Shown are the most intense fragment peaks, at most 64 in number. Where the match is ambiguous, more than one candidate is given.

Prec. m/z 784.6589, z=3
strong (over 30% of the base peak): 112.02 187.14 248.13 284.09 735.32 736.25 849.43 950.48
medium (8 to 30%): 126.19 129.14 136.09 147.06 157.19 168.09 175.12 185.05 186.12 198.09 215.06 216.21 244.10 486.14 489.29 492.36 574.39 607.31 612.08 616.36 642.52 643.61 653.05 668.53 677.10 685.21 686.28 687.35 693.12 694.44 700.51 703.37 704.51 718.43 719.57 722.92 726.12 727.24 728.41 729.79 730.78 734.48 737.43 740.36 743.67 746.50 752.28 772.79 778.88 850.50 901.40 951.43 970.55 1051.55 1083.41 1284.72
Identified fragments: y1-H2O (129.14), y1 (147.06), a2 (175.12), b2-H2O (185.05), b5 2+ (244.10), y2 (248.13), y4 (492.36), y5 (607.31), b6 (616.36), b12-H2O 2+ (642.52), b13-H3PO4 2+ (653.05), y12-H3PO4 2+ (668.53), b7 (703.37), y6 (736.25), y6 M+1 (737.43), p-H2O 3+ (778.88), y7 (849.43), y7 M+1 (850.50), b9-H2O (901.40), y8 (950.48), y8 M+1 (951.43), y9 (1051.55)
Candidate: SDGVKESSES[+79.9663]TNTTIEDEDTK [doubtful, 35%] / SDGVKESS[+79.9663]ESTNTTIEDEDTK [doubtful, 25%] / SDGVKESSEST[+79.9663]NTTIEDEDTK [doubtful, 20%] / SDGVKES[+79.9663]SESTNTTIEDEDTK [doubtful, 10%]
From protein: Calcium/calmodulin-dependent protein kinase type II subunit alpha (CAMK2A, Q9UQM7)
Species: Homo sapiens

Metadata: The sample was prepared from Homo sapiens. Analysis was carried out on Orbitrap Fusion Lumos. Fragment masses are of low resolution, good to about 0.5 m/z.